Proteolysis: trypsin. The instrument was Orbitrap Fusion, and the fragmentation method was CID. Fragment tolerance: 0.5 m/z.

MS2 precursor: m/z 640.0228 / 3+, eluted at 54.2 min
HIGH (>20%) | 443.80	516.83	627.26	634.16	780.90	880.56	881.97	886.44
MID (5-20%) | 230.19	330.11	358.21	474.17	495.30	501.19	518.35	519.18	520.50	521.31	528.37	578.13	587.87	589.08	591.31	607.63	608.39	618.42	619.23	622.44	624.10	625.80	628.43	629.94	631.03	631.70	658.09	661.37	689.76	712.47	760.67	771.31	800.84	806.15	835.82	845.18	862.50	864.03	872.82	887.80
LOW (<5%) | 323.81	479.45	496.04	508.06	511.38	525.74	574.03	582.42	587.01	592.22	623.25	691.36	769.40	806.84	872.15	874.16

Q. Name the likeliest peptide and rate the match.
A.
#1 (tmt)-QHYLDVASENK(tmt)R - very strong, 99%

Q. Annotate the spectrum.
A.
ion	m/z
y5+	862.50
y7++	516.83
y9++	631.03
y10++	712.47
y11++	780.90
b1+	358.21
b2+	495.30
b4+	771.31
b5+	886.44
b5++	443.80
precursor-H2O+++	634.16

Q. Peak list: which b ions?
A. b1, b2, b4 and b5.

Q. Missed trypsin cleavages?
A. The enzyme failed to cut after K11, giving a count of 1.

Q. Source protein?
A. Thioredoxin reductase (PAPYR_1168, A0ABQ8US97), residues 137 to 148.